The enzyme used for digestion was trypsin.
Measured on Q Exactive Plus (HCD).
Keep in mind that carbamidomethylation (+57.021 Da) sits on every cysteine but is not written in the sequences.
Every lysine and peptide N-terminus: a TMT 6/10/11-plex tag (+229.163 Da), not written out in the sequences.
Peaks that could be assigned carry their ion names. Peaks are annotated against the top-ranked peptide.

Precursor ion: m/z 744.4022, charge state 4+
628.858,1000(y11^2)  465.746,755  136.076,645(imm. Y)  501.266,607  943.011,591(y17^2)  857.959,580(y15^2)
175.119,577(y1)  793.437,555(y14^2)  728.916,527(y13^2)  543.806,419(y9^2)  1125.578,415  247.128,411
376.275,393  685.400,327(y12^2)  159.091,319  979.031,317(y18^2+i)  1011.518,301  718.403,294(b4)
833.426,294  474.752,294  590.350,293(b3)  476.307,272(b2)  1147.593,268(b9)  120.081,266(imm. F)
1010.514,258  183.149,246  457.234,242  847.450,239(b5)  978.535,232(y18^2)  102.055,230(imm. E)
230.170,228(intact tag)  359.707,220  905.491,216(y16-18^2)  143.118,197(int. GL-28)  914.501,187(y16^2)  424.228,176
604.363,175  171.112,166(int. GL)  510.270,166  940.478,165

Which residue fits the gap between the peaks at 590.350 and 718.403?
The distance between the peaks is 128.053, which fits the residue mass of glutamine (Q), 128.059.

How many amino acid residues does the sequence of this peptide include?
25 amino acid residues.

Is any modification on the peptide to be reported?
No modification to report.

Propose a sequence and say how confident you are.
FVNQETAAGLEESLGLPLAVYRPDR
Probability correct: 99%

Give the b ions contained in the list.
b2, b3, b4, b5 and b9.

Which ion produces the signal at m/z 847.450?
m/z 847.450 = b5; the first 5 residues (FVNQE), charge 1+.